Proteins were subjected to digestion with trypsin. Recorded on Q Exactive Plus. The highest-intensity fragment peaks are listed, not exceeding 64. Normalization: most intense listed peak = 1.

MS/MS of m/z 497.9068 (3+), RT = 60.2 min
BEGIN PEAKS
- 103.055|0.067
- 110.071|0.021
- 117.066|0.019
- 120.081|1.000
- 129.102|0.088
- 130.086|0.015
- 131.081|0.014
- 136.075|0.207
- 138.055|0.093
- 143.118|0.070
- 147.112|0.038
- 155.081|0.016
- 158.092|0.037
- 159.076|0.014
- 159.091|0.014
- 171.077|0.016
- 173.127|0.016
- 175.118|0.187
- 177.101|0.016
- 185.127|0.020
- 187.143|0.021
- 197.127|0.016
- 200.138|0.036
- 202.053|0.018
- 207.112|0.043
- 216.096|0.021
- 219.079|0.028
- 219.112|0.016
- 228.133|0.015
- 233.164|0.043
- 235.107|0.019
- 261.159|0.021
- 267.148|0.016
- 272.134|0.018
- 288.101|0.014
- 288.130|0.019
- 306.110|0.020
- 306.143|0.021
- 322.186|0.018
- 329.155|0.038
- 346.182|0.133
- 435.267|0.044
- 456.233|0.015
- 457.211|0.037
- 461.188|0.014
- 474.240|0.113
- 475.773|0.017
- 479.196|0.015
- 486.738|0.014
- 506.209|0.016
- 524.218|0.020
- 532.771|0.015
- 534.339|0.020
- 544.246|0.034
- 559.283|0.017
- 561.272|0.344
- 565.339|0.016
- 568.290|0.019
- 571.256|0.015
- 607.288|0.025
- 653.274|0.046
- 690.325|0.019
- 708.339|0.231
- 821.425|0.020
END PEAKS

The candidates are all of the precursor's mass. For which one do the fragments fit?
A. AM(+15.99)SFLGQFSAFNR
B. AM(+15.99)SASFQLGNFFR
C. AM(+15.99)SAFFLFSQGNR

Option C. Looking at matched b and y ions, we get 3 for A, 4 for B and 9 for C.

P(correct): 99%
Fragment matches: Imm-F = 120.081; y5 = 561.272; y6 = 708.339; y1 = 175.118; y3 = 346.182; y4 = 474.240; b6-H2O = 653.274; int(FS-CO) = 207.112; int(FL-CO) = 233.164; y3-NH3 = 329.155; y4-NH3 = 457.211; y1-NH3 = 158.092; y5-NH3 = 544.246; b2 = 219.079; b6-CH4SO = 607.288; int(SQ) = 216.096; int(SAF) = 306.143; int(FL) = 261.159; y7 = 821.425; b3 = 306.110; b5 = 524.218; y6-H2O = 690.325; int(FS) = 235.107; y2-NH3 = 272.134; b2-CH4SO = 155.081; int(AF) = 219.112; b5-H2O = 506.209; y4-H2O = 456.233; int(SA-CO) = 131.081; int(SA) = 159.076; b3-H2O = 288.101